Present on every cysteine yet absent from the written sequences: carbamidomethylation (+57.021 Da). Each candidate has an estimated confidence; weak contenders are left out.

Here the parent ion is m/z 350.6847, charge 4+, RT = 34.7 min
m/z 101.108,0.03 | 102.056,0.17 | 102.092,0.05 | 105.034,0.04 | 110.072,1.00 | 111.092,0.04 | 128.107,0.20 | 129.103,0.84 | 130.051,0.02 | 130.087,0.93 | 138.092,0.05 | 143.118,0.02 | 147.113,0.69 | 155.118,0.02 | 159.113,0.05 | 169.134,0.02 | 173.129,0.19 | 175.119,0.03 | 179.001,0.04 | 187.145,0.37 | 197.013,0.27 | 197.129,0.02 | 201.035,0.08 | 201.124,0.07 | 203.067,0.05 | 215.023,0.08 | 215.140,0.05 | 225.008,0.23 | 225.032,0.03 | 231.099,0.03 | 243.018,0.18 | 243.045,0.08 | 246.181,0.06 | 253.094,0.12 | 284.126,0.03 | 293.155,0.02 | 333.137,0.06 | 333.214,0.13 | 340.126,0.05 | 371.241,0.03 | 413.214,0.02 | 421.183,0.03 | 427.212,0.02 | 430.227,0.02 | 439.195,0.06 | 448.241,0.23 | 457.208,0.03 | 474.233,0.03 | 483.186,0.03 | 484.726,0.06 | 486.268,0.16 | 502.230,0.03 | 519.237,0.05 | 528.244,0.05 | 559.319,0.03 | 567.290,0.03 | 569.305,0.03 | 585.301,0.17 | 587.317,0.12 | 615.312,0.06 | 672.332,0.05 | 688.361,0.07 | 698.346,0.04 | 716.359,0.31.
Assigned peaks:
147.113,y1
246.181,y2
333.214,y3
448.241,y4
585.301,y5
293.155,y5^2+
201.124,b2
129.103,y1-H2O
130.087,y1-NH3
430.227,y4-H2O
567.290,y5-H2O
173.129,a2
187.145,int TI-CO
197.129,int TI-H2O
203.067,int DS
215.140,int TI
231.099,int TE
253.094,int HD
340.126,int HDS
371.241,int TIR
439.195,int HDSV
483.186,int DTEH
486.268,int TIRD
502.230,int RDTE
101.108,imm(K)
102.056,imm(E)
110.072,imm(H)
Plausible peptides:
1) VTIRDTEHDSVK (confidence 0.99)
Modifications: none
Formula: C58H98N18O22
Share of listed intensity explained: 68%
Bonds covered: 6 of 11
From protein: Uncharacterized protein (LtaPh_1500700, A0A640KBX9)
Position in protein: 268-279
Organism: Leishmania tarentolae
Neutral mass: 1398.710 Da

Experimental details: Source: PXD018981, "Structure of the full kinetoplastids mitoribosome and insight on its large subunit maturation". Organisms in this study: Leishmania tarentolae and Trypanosoma cruzi cruzi. Protease used: trypsin. The mass spectrometer used for acquisition was Q Exactive.